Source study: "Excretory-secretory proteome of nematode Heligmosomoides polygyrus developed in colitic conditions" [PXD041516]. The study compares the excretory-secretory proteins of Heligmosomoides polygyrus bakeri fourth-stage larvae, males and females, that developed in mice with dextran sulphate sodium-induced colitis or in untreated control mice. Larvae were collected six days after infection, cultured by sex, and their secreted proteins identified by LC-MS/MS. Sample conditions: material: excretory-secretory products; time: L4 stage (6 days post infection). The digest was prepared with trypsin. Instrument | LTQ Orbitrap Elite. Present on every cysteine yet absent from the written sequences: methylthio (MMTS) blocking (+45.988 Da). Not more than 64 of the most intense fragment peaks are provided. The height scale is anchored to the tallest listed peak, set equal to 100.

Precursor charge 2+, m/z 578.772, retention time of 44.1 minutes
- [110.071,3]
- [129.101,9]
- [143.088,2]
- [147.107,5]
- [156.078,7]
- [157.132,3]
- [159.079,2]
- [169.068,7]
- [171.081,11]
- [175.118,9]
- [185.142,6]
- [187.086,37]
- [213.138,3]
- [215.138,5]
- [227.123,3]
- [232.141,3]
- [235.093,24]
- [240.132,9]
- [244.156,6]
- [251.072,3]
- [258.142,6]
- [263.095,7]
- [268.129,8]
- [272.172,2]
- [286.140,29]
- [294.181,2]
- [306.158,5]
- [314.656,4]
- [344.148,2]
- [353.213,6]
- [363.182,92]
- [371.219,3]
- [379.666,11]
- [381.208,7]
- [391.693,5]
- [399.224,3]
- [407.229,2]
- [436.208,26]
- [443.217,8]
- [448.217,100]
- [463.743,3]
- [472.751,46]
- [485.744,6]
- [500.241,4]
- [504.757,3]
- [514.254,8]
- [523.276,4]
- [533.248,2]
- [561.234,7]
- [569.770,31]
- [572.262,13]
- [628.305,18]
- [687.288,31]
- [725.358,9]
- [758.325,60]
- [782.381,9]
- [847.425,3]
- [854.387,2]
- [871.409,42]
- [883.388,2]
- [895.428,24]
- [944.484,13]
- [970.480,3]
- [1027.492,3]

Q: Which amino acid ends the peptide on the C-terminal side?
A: Arginine, R.

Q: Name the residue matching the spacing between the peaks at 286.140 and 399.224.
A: Here the gap is 113.084, a match for leucine or isoleucine (L/I) with its residue mass of 113.084.

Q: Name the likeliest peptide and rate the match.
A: EGVLADEHMR
Match confidence: almost certain, 99%

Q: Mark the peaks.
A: [(758.325, "y6"), (871.409, "y7"), (687.288, "y5"), (569.770, "precursor-H2O++"), (286.140, "b3"), (436.208, "y7++"), (572.262, "y4"), (379.666, "y6++"), (175.118, "y1"), (514.254, "y9++"), (443.217, "y3"), (268.129, "b3-H2O"), (485.744, "y8++"), (258.142, "a3"), (306.158, "y2"), (970.480, "y8"), (1027.492, "y9"), (110.071, "H immonium"), (399.224, "b4"), (344.148, "y5++"), (854.387, "y7-NH3"), (159.079, "a2")]

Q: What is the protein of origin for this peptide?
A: Tr-type G domain-containing protein (HPBE_LOCUS10213, A0A183FR02), residues 683 to 692.